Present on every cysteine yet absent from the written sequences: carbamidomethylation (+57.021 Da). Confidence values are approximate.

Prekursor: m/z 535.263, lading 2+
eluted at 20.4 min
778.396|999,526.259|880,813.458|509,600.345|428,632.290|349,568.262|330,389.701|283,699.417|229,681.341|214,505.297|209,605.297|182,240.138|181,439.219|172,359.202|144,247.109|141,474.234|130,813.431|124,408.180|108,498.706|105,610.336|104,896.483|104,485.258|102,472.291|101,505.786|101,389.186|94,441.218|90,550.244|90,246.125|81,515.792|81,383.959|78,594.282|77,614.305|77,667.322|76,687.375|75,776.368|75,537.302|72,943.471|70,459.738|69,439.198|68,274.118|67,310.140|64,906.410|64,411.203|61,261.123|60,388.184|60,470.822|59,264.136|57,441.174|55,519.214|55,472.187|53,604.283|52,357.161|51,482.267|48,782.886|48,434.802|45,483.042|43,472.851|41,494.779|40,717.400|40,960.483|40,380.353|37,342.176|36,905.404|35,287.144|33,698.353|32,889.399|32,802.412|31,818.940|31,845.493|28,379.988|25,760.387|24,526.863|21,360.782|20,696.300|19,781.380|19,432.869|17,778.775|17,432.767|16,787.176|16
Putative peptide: QYPIEYEK [good]
Chemical formula: C50H72N10O16 | Calculated mass: 1068.5128 Da | Intensity explained: 41% | Bond coverage: 4 of 7 | Protein match: TonB-dependent receptor (CCNA_01047, A0A0H3C715) | Residues: 883-890
Peak annotations:
264.136: a(2)
274.118: b(2)-H2O
389.186: b(3)
389.701: y(6)++
439.219: y(3)
526.259: p-H2O++
550.244: y(4)-H2O
568.262: y(4)
632.290: PIEYE internal
681.341: y(5)
760.387: y(6)-H2O
776.368: b(6)-H2O
778.396: y(6)
905.404: b(7)-H2O

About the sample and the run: Origin (species): Caulobacter vibrioides NA1000. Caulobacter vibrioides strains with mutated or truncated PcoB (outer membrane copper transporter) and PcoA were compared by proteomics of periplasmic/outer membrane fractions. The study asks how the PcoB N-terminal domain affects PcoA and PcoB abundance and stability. Conditions of this sample: strain: NA1000; medium: PYE. Protease used: trypsin. Recorded on timsTOF Pro.